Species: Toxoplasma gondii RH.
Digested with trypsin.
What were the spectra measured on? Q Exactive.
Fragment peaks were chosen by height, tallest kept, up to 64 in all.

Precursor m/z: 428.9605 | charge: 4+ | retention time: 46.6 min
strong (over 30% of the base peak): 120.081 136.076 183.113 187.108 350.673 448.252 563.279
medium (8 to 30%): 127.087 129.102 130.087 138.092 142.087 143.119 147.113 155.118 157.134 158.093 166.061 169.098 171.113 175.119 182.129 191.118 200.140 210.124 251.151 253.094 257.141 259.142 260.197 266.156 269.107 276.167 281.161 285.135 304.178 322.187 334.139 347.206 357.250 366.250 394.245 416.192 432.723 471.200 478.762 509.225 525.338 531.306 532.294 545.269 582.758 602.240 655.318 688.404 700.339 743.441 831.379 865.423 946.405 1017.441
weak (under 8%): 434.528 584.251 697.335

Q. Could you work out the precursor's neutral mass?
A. Taking the proton mass 1.00728 off the m/z and then multiplying by 4 gives 1711.813 Da.

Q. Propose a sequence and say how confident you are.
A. QVAIHFADMHDTATR (prob. 99%)

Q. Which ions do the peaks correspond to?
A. {"y1": 175.119, "y2": 276.167, "y3": 347.206, "y4": 448.252, "y5": 563.279, "y6": 700.339, "y6²⁺": 350.673, "y7": 831.379, "y7²⁺": 416.192, "y8": 946.405, "y9": 1017.441, "y9²⁺": 509.225, "y10²⁺": 582.758, "y11³⁺": 434.528, "y1-NH3": 158.093, "y2-NH3": 259.142, "y5-H2O": 545.269, "b2-H2O": 210.124, "b3-H2O": 281.161, "b4-H2O": 394.245, "b5-H2O": 531.306, "b5-NH3": 532.294, "b5-H2O²⁺": 266.156, "b8-NH3": 865.423, "b8-H2O²⁺": 432.723, "a2": 200.140, "int. VA-CO": 143.119, "int. VA": 171.113, "int. IH": 251.151, "int. HD": 253.094, "int. HF-CO": 257.141, "int. MH": 269.107, "int. HF": 285.135, "int. AIH": 322.187, "int. FAD": 334.139, "int. HFAD": 471.200, "F immonium": 120.081}

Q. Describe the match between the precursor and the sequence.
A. Taking 428.9598 as the calculated m/z, the error equals +1.7 ppm.